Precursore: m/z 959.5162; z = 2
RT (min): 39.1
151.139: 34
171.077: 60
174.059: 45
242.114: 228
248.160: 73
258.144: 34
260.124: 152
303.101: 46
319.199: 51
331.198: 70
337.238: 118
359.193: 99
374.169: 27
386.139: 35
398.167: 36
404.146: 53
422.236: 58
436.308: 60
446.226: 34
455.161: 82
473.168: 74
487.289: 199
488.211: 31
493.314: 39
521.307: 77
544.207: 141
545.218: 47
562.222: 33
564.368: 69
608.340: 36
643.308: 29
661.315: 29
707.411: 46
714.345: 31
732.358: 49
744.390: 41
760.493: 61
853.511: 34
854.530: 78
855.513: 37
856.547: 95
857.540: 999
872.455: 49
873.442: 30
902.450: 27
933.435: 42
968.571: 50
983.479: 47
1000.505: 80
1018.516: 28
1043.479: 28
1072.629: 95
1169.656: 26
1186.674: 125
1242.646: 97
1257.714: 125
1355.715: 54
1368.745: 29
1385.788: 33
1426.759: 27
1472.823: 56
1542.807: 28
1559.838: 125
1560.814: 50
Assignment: TSAVSSQANSQPPVQVSVK(+4.03)
How sure: confident
Modified residues: a SILAC label on K19
Molecular formula: C80H132[2H]4N24O30
Calculated monoisotopic mass: 1917.0105 Da
Matched intensity: 62%
Bonds covered: 14 of 18
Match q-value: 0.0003
Protein match: Cyclin-dependent kinase 12 (CDK12, Q9NYV4)
Protein positions: 592-610
Species: Homo sapiens
Precursor neutral mass: 1917.018 Da
Order taken from the database: T1-A3, P13-V14, S17-V18
Peaks accounted for: y1 (151.139), y3 (337.238), y4 (436.308), y5 (564.368), y7 (760.493), y8 (857.540), y10 (1072.629), y11 (1186.674), y12 (1257.714), y13 (1385.788), y14 (1472.823), y15 (1559.838), b3 (260.124), b4 (359.193), b5 (446.226), b7 (661.315), b8 (732.358), b10 (933.435), y9-17 (968.571), y11-17 (1169.656), y13-17 (1368.745), y15-17 (1542.807), b2-18 (171.077), b3-18 (242.114), b7-18 (643.308), b8-18 (714.345), b11-18 (1043.479), a4 (331.198), internal SAV (258.144), internal SSQA (374.169), internal PPVQV (521.307), internal PPVQVS (608.340)

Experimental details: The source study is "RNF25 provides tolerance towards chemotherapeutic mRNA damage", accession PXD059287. Source species: Homo sapiens. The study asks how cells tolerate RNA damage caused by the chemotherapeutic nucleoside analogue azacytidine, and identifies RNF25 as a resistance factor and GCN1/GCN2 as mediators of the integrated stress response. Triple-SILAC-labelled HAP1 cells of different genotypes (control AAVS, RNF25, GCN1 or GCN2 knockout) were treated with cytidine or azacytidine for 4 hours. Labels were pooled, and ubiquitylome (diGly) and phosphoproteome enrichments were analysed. Proteolysis was carried out with trypsin. Which instrument and fragmentation? Q Exactive Plus and HCD.